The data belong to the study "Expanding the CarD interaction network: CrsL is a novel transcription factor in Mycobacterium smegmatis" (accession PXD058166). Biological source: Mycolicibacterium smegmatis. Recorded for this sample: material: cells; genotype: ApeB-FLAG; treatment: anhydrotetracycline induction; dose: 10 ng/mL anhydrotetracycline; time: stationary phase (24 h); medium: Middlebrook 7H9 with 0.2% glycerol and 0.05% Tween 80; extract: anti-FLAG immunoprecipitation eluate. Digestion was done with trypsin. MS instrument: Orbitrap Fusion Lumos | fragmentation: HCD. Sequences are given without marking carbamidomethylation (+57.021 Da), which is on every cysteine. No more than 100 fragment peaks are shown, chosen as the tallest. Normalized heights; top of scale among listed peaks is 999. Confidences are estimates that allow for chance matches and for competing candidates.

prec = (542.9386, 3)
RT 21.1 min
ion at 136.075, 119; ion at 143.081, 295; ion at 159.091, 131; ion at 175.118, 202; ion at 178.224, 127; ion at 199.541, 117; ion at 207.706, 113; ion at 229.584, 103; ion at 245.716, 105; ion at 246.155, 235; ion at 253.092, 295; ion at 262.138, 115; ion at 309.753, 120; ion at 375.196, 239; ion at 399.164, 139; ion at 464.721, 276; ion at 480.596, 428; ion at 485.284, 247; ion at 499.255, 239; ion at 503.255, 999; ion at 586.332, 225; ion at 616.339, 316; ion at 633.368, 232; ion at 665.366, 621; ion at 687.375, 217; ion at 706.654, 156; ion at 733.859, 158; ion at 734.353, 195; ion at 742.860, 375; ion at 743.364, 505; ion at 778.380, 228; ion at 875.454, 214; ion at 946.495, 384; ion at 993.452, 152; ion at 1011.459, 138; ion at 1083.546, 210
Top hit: AANTWHASTAIQEAR (0.99)
Formula: C69H107N23O23; Error: +1.8 ppm; Bond coverage: 11 of 14; Protein match: acyl-CoA oxidase (MSMEG_4474, A0R0Q9); Protein positions: 378-392; Protein's organism: Mycolicibacterium smegmatis; Observed mass: 1625.794 Da; Residues whose order the peaks leave open: N3-W5, S8-T9
Labelled peaks:
b2	143.081
imm. W	159.091
y1	175.118
y2	246.155
y3	375.196
y4	503.255
y5	616.339
y6	687.375
y13-18(2+)	733.859
y13-17(2+)	734.353
y13(2+)	742.860
y13(2+)+i	743.364
y14(2+)	778.380
y8	875.454
y9	946.495
b10-18	993.452
b10	1011.459
y10	1083.546